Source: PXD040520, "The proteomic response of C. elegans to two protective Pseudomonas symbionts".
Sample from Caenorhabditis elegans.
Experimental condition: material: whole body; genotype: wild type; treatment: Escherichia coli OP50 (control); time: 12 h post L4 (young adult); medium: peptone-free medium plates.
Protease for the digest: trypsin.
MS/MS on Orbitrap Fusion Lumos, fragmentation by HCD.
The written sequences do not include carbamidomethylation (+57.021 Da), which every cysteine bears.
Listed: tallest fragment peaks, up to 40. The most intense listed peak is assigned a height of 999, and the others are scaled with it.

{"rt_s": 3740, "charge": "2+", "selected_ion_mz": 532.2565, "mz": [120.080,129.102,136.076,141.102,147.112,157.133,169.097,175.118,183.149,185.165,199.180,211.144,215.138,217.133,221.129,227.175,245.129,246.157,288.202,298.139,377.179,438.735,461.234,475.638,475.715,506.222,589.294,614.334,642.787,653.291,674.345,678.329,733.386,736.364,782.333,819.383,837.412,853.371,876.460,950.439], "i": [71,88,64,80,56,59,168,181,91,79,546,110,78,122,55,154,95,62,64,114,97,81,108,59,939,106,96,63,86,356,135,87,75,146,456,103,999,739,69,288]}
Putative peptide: LPAEFESDR (confidence 0.99)
Modifications: none; Molecular formula: C46H70N12O17; Calculated mass: 1062.4982 Da; Intensity explained: 47%; Bond coverage: 7 of 8; From protein: Multifunctional protein pyr-1 (pyr-1, Q18990); Protein's organism: Caenorhabditis elegans
Matched peaks:
- immonium F, 120.080
- int PA-CO, 141.102
- int PA, 169.097
- y1, 175.118
- a2, 183.149
- b2, 211.144
- int PAE, 298.139
- y3, 377.179
- y8^2, 475.715
- y4, 506.222
- y5, 653.291
- y6, 782.333
- y7, 853.371
Likely also present: IITFQNAEK (2+, m/z 532.29): y1 147.112, b2 227.175, y4 461.234, y5 589.294, y6 736.364, y7 837.412